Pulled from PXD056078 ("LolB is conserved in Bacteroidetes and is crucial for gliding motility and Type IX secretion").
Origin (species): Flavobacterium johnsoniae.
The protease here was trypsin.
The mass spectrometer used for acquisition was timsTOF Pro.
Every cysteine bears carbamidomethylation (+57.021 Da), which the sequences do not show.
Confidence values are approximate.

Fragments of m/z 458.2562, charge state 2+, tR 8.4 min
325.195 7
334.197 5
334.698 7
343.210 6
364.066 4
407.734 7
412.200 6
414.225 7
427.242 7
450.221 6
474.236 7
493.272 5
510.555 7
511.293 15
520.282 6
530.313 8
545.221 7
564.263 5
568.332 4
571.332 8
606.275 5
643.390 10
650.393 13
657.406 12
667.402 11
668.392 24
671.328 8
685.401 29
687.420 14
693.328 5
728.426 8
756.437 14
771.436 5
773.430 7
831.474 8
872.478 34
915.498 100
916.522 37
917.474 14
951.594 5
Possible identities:
1. TEPLSGRR (good)
Modified residues: none | Theoretical neutral mass: 914.4934 Da | Bonds covered: 2 of 7 | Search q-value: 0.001 | From protein: Membrane bound O-acyl transferase, MBOAT family protein (Fjoh_0302, A5FN90) | Species: Flavobacterium johnsoniae | Neutral mass: 914.498 Da | Stretches of unproven order: P3-R8
Marked peaks: 334.197 -> y6-H2O(2+), 334.698 -> y6-NH3(2+), 343.210 -> y6(2+), 407.734 -> y7(2+), 571.332 -> y5-NH3, 667.402 -> y6-H2O, 668.392 -> y6-NH3, 685.401 -> y6, 915.498 -> p